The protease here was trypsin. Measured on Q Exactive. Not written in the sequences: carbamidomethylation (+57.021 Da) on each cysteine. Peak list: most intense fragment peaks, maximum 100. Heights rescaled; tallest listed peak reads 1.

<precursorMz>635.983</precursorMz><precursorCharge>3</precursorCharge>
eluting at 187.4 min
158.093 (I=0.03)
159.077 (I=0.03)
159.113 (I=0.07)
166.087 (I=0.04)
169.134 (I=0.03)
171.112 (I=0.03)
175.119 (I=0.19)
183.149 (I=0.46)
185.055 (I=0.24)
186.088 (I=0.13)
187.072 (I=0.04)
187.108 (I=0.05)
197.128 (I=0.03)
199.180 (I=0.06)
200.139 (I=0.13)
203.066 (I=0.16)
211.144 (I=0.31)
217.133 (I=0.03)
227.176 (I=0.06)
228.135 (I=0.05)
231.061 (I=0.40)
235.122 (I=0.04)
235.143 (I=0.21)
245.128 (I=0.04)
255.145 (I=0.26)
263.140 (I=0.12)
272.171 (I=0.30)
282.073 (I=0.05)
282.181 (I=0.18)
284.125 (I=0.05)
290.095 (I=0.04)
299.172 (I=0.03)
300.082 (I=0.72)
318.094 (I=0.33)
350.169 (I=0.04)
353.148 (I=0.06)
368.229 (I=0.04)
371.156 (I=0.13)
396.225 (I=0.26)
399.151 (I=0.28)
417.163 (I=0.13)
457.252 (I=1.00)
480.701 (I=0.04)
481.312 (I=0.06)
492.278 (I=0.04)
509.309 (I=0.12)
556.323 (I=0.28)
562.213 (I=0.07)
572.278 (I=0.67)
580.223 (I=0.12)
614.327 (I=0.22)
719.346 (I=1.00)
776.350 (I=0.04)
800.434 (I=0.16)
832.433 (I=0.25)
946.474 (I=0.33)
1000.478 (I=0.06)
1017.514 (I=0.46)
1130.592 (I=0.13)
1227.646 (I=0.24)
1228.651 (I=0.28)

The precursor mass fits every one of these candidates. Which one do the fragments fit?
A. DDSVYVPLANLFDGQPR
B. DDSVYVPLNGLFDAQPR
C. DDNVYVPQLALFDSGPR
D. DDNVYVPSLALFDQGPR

A, namely DDSVYVPLANLFDGQPR. b and y ions with a match: 16 for A, 11 for B, 3 for C and 7 for D.

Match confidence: 99%
Fragment annotation:
- y(1)-NH3, 158.093
- int(SV-CO), 159.113
- int(VP-CO), 169.134
- y(1), 175.119
- int(PL-CO), 183.149
- int(AN), 186.088
- int(SV), 187.108
- int(VP), 197.128
- int(NL-CO), 200.139
- a(2), 203.066
- int(PL), 211.144
- int(NL), 228.135
- b(2), 231.061
- int(VY-CO), 235.143
- y(2)-NH3, 255.145
- int(VY), 263.140
- y(2), 272.171
- int(PLA), 282.181
- a(3), 290.095
- int(LAN), 299.172
- b(3)-H2O, 300.082
- b(3), 318.094
- int(SVY), 350.169
- int(PLAN), 396.225
- b(4)-H2O, 399.151
- b(4), 417.163
- y(4), 457.252
- int(PLANL), 509.309
- b(5)-H2O, 562.213
- y(5), 572.278
- b(5), 580.223
- y(11)++, 614.327
- y(6), 719.346
- b(7), 776.350
- y(7), 832.433
- y(8), 946.474
- y(9)-NH3, 1000.478
- y(9), 1017.514
- y(10), 1130.592
- y(11), 1227.646
- y(11) isotope, 1228.651